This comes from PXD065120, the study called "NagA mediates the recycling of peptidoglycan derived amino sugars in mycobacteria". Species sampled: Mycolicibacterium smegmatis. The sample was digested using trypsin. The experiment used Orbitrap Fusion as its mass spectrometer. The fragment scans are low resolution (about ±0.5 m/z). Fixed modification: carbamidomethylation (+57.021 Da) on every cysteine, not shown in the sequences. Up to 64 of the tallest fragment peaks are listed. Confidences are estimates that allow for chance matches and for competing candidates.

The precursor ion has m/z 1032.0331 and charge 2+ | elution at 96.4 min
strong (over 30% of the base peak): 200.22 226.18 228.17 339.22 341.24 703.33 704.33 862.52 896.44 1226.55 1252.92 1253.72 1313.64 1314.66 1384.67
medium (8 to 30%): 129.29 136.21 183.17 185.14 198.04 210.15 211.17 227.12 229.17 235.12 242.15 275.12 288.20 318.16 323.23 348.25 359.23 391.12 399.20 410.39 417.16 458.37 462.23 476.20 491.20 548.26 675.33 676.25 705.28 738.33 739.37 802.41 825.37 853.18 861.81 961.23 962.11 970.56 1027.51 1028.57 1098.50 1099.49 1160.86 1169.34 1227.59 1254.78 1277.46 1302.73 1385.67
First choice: QVLPQLASGAAMASYALSER
Probability correct: 99%
PTMs: none; Theoretical neutral mass: 2062.0517 Da; Precursor error: -0.0 ppm; Explained intensity: 36%; Cleavages seen: 11 of 19; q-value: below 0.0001; Protein's organism: Mycolicibacterium smegmatis; Neutral mass: 2062.052 Da
Fragment assignments:
| m/z | ion |
|---|---|
| 136.21 | imm Y |
| 200.22 | a_2 |
| 210.15 | b_2-H2O |
| 228.17 | b_2 |
| 323.23 | b_3-H2O |
| 341.24 | b_3 |
| 391.12 | y_3 |
| 548.26 | b_5-H2O |
| 738.33 | y_6 |
| 825.37 | y_7 |
| 896.44 | y_8 |
| 1027.51 | y_9 |
| 1028.57 | y_9 M+1 |
| 1098.50 | y_10 |
| 1099.49 | y_10 M+1 |
| 1226.55 | y_12 |
| 1227.59 | y_12 M+1 |
| 1313.64 | y_13 |
| 1314.66 | y_13 M+1 |
| 1384.67 | y_14 |
| 1385.67 | y_14 M+1 |